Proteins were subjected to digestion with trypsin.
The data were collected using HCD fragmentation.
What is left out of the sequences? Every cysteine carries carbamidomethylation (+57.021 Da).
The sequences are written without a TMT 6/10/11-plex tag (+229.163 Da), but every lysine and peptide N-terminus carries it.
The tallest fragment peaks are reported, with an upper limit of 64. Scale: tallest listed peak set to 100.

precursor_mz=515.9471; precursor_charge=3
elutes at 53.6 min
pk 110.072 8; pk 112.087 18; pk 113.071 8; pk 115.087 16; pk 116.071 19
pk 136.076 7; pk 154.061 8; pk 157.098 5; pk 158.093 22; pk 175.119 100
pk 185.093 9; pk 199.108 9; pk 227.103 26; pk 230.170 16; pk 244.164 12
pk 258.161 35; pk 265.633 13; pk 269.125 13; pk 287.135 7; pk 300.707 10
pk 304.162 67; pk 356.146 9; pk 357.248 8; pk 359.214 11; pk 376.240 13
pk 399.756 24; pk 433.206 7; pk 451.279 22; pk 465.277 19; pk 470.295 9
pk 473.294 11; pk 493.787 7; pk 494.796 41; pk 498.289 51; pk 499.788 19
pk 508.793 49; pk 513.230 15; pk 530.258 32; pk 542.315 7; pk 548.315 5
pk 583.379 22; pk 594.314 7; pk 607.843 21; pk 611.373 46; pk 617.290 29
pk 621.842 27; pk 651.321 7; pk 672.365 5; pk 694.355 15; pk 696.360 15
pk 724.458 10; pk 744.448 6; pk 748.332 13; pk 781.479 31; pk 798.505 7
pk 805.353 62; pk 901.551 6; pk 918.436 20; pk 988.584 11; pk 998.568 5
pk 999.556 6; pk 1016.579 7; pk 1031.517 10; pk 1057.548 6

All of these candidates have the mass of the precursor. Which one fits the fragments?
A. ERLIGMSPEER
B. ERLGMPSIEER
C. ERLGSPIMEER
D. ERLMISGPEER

It is A, ERLIGMSPEER. Matched fragment ions of the b and y series: 19 for A, 9 for B, 9 for C and 13 for D.

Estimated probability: 99%
Peak annotations: immonium R-NH3 (112.087) | int SP-CO (157.098) | y1-NH3 (158.093) | y1 (175.119) | int SP (185.093) | int PE-CO (199.108) | int PE (227.103) | cleaved tag (230.170) | b2++ (258.161) | y4++ (265.633) | y2-NH3 (287.135) | y2 (304.162) | int PEE (356.146) | b1 (359.214) | b5++ (399.756) | y3 (433.206) | b6++ (465.277) | b2-NH3 (498.289) | b7-H2O++ (499.788) | b7++ (508.793) | y4-NH3 (513.230) | y4 (530.258) | b8-H2O++ (548.315) | y10++ (594.314) | b3-NH3 (611.373) | y5 (617.290) | b9++ (621.842) | b4-NH3 (724.458) | y6 (748.332) | b5-NH3 (781.479) | b5 (798.505) | y7 (805.353) | y8 (918.436) | a7 (988.584) | b7-H2O (998.568) | b7-NH3 (999.556) | b7 (1016.579) | y9 (1031.517)